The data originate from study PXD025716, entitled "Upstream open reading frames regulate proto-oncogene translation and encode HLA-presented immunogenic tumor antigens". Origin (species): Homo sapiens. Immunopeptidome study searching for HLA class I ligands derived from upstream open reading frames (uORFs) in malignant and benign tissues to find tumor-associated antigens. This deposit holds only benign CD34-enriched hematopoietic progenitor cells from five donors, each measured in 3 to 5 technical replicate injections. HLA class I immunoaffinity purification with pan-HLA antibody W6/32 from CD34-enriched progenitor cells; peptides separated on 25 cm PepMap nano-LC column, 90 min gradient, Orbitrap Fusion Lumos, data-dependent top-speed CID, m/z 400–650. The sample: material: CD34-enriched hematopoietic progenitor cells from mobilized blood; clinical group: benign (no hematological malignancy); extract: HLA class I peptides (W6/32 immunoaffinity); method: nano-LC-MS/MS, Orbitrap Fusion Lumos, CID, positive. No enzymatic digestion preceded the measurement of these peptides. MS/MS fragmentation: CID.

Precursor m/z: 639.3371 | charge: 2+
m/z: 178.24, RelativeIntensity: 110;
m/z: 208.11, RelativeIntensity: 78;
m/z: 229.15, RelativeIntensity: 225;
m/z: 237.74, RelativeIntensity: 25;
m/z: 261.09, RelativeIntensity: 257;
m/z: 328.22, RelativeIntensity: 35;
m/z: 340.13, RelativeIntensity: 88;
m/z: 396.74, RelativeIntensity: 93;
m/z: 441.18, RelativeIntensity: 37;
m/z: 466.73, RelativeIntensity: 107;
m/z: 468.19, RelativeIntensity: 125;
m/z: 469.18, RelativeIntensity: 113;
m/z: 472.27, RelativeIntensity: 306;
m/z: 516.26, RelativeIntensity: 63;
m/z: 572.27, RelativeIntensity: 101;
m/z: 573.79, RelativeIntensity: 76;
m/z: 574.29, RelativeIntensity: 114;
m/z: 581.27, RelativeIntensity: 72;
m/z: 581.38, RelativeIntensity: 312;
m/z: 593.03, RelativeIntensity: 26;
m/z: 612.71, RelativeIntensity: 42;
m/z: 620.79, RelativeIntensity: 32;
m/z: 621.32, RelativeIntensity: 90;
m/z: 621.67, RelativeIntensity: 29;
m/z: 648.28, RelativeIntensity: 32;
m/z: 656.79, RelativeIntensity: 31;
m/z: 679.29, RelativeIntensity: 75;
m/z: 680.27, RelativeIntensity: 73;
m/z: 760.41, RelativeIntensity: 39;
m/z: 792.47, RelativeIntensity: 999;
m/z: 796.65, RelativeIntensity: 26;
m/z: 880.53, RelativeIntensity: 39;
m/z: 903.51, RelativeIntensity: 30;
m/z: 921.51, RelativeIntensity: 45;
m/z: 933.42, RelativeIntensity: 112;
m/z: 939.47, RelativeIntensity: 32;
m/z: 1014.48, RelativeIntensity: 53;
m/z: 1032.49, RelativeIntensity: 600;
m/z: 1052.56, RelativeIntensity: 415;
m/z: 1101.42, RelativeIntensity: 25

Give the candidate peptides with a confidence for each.
QPMEPNPRVPL (0.99)

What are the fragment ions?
[(792.47, "y7"), (1032.49, "b9-NH3"), (1052.56, "y9"), (581.38, "y5"), (261.09, "internal ME"), (229.15, "y2"), (468.19, "b4-H2O"), (469.18, "b4-NH3"), (933.42, "b8-NH3"), (466.73, "b8-H2O^2"), (396.74, "y7^2"), (340.13, "b3-NH3"), (208.11, "b2-H2O"), (573.79, "b10^2"), (679.29, "b6-H2O"), (680.27, "b6-NH3"), (516.26, "b9-H2O^2"), (921.51, "y8"), (328.22, "y3"), (903.51, "y8-H2O")]